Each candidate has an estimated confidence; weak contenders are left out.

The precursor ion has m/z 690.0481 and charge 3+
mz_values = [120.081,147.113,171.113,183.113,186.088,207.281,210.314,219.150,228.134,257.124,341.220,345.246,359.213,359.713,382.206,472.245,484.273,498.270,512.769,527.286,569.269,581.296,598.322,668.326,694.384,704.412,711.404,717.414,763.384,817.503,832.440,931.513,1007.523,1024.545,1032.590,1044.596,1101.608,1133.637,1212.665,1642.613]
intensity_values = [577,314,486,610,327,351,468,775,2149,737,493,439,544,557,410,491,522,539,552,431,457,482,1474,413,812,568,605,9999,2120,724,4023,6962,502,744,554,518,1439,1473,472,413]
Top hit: LNLGEAIQQGIVDPSSTVVK
Probability correct: 99%
Modifications: none
Formula: C90H154N24O31
Error: +0.6 ppm
Explained intensity: 74%
Cleavages seen: 12 of 19
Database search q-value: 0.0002
What each peak is: y7 = 717.414, y9 = 931.513, y8 = 832.440, b2 = 228.134, b6 = 598.322, y11 = 1101.608, b7-NH3 = 694.384, b10 = 1024.545, QQ internal = 257.124, b7 = 711.404, y7(2+) = 359.213, y10 = 1044.596, b10-NH3 = 1007.523, b3 = 341.220, PSSTV internal = 472.245, LG internal = 171.113, b6-NH3 = 581.296, y12-NH3 = 1212.665, y3 = 345.246, b5 = 527.286, QG internal = 186.088, y1 = 147.113

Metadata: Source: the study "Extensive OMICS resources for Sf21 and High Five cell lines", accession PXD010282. The study covers Spodoptera frugiperda and Trichoplusia ni. Conditions of this sample: strain: High Five; material: cells; extract: tryptic peptides, high pH reversed-phase prefractionated; method: MaxQuant Andromeda peak list, HCD FTMS. Protease used: trypsin. Note that fragments of known charge are reported as if singly charged.